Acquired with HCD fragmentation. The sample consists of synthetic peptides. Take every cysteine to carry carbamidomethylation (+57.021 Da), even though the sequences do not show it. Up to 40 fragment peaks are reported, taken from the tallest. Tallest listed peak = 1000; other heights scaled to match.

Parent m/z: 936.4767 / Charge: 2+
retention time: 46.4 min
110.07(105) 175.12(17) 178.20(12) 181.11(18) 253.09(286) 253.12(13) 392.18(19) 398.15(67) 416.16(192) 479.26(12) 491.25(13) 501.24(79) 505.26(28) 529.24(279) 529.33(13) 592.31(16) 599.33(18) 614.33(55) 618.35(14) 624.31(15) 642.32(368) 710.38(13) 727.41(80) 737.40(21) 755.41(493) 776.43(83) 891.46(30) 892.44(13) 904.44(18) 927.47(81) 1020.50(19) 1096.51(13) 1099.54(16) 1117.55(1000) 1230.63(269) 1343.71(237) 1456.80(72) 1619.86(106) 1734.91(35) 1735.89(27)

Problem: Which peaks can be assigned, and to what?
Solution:
ion	m/z
imm. H	110.07
y1	175.12
b2	253.09
int. DYI	392.18
b3-H2O	398.15
b3	416.16
y4	491.25
a4	501.24
int. DYIL	505.26
b4	529.24
a5	614.33
b5-H2O	624.31
b5	642.32
a6	727.41
b6-H2O	737.40
b6	755.41
y7	776.43
p-H2O++	927.47
y9	1020.50
y10-H2O	1099.54
y10	1117.55
y11	1230.63
y12	1343.71
y13	1456.80
y14	1619.86

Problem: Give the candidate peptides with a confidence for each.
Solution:
* HDYILLPEDALTNTTR [near certain]

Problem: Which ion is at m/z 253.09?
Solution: Peak at m/z 253.09, assigned b2: the first 2 residues (HD), charge 1+.

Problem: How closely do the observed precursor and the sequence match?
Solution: The calculated m/z equals 936.4785; accordingly, the error equals -1.9 ppm.

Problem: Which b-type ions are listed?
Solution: b2, b3, b4, b5 and b6.

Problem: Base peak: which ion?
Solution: The ion y10 accounts for m/z 1117.55: the last 10 residues (PEDALTNTTR), charge 1+.